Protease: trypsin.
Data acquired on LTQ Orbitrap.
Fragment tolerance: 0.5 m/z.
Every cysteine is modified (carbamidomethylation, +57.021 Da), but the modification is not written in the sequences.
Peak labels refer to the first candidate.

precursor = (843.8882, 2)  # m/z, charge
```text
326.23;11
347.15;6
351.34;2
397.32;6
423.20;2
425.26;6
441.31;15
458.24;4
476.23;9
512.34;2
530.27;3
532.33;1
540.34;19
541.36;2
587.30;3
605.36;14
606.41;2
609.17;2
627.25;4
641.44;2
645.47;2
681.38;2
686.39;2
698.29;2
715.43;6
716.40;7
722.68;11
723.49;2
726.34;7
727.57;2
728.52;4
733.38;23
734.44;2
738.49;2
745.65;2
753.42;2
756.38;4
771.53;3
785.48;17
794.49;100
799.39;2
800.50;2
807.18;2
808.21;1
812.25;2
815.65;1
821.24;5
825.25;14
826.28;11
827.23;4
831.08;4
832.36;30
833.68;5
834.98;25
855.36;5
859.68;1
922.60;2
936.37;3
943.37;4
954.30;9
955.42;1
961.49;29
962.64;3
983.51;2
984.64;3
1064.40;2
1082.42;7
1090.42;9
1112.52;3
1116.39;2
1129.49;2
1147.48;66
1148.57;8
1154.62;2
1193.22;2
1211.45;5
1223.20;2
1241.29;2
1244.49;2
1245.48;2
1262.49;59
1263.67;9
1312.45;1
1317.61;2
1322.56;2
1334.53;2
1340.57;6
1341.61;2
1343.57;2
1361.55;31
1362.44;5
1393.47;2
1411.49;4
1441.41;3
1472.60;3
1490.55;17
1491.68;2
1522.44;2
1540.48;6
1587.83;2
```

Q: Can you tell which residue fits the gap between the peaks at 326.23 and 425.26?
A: Measured gap 99.03 versus residue mass 99.07: a match to valine (V).

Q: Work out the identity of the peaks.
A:
794.49	y14++
1147.48	y10
1262.49	y11
1361.55	y12
832.36	y7
961.49	y8
834.98	precursor-H2O++
733.38	y6
540.34	b5
1490.55	y13
785.48	y14-H2O++
605.36	y5
326.23	b3
1263.67	y11 isotope
1090.42	y9
476.23	y4
954.30	b9
1148.57	y10 isotope
1082.42	b10
726.34	b7
1340.57	b12
347.15	y3
397.32	a4
425.26	b4
1362.44	y12 isotope
855.36	b8
1211.45	b11
943.37	y8-H2O
458.24	y4-H2O
1411.49	b13
587.30	y5-H2O
936.37	b9-H2O
1472.60	y13-H2O
962.64	y8 isotope
1491.68	y13 isotope
1343.57	y12-H2O
698.29	a7
1245.48	y11-NH3
1322.56	b12-H2O
606.41	y5 isotope
541.36	b5 isotope
1341.61	b12 isotope
734.44	y6 isotope
955.42	b9 isotope

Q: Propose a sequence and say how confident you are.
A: VPEVDGEEVQEEAEK
Confidence: 99%
Not ruled out: none in contention

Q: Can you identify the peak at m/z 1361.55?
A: Peak m/z 1361.55 -> y12: the last 12 residues (VDGEEVQEEAEK), charge 1+.